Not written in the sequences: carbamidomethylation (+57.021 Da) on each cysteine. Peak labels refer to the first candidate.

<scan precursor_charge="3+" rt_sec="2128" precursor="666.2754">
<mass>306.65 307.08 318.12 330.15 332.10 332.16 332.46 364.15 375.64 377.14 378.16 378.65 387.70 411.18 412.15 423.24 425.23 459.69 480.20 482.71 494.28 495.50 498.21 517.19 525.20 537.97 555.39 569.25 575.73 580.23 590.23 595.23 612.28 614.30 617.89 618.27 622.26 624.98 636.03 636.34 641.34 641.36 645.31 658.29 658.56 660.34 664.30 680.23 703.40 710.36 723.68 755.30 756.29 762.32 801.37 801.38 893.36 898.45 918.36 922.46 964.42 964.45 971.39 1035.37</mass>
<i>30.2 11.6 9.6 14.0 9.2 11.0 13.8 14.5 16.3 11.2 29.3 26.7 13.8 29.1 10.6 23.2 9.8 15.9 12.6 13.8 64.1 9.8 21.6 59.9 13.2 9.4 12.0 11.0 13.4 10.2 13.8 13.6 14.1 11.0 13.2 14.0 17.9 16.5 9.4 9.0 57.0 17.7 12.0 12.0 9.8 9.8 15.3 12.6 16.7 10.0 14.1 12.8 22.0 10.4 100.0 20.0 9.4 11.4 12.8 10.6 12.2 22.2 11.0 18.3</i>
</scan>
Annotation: y3 = 423.24, y4 = 494.28, y5 = 641.34, y6 = 801.37, y7 = 964.42, y7^2 = 482.71, b4 = 411.18, b5 = 498.21, b7 = 755.30, b7^2 = 378.16, b8 = 918.36, b8^2 = 459.69, b9^2 = 517.19, b5-H2O = 480.20
Proposed peptide: MAHASPCYDYCFAFTR
Estimated confidence: 99%
Elemental formula: C88H121N23O25S3
Error: -1.1 ppm
Matched intensity: 41%
Cleavages seen: 9 of 15
Organism: Caulobacter vibrioides
Order not fixed by the main ion series: M1-A4, P6-C7, F14-R16

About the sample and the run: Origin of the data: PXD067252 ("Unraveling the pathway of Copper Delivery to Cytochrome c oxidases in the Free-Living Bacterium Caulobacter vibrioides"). This one is from Caulobacter vibrioides NA1000. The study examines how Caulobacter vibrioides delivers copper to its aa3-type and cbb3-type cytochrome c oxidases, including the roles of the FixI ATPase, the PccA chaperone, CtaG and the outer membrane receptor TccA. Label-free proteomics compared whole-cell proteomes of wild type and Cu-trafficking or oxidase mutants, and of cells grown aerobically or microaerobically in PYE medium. Proteins were subjected to digestion with trypsin. MS used: timsTOF Pro.